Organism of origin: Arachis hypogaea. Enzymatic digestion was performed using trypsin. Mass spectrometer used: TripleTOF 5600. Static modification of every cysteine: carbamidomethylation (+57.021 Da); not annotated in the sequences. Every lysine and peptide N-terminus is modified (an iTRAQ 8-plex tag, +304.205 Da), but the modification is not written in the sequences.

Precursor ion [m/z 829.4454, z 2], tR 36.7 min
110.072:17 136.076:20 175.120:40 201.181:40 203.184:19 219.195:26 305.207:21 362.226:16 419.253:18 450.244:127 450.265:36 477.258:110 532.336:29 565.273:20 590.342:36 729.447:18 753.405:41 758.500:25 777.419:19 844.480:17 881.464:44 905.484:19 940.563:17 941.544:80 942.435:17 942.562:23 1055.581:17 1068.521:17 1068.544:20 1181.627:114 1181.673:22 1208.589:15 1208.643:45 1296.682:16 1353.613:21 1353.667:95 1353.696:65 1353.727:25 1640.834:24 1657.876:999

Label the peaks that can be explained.
ion	m/z
y1 +R	175.120
y3 +FQ	450.244
y4 +D	565.273
y6 +LV	777.419
y7 +Q	905.484
y8 +Y	1068.544
y9 +L	1181.627
b2 +GD	477.258
b3 +L	590.342
b4 +Y	753.405
b5 +Q	881.464
b8 +LVD	1208.643
prec	1657.876
immonium Y	136.076

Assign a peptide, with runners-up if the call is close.
GDLYQLVDFQR
How sure: 99%

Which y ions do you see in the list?
y1, y3, y4, y6, y7, y8 and y9.

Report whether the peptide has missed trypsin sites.
None present.

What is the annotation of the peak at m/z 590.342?
m/z 590.342 is assigned as b3, that is, the first 3 residues (GDL), charge 1+.

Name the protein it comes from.
CN hydrolase domain-containing protein (Ahy_A10g047315, A0A445B273), residues 370 to 380.